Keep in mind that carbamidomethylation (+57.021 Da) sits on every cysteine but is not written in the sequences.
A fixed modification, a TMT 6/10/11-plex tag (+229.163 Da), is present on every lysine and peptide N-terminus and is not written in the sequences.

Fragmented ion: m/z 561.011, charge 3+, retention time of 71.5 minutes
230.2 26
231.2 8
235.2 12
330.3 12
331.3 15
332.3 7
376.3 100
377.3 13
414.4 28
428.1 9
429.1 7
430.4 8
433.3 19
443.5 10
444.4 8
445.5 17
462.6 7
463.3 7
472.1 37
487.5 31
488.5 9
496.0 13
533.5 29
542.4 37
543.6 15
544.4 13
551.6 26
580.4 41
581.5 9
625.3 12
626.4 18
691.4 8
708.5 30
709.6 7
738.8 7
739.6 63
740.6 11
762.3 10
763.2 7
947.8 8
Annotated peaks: 376.3 is y(1), 433.3 is y(2), 580.4 is y(3), 708.5 is y(4), 472.1 is y(6)^2+, 430.4 is b(2), 739.6 is b(5), 487.5 is b(7)^2+, 551.6 is b(8)^2+, 625.3 is b(9)^2+, 691.4 is y(4)-NH3, 542.4 is b(8)-H2O^2+, 626.4 is b(4) or y(9)^2+, 377.3 is y(1) isotope, 581.5 is y(3) isotope, 709.6 is y(4) isotope, 740.6 is b(5) isotope
ID: SLPVLPHQFGK
ID confidence: 0.99
Elemental formula: C74[13C]8H131N17[15N]2O18; Measured neutral mass: 1680.011 Da

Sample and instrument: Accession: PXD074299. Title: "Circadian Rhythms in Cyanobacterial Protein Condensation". The sample under study is from Synechococcus elongatus PCC 7942 = FACHB-805. Experimental condition: strain: PCC 7942; time: dusk; extract: soluble supernatant fraction. Proteolysis was carried out with trypsin. These are CID spectra acquired on Orbitrap Fusion Lumos. Fragment tolerance: 0.5 m/z.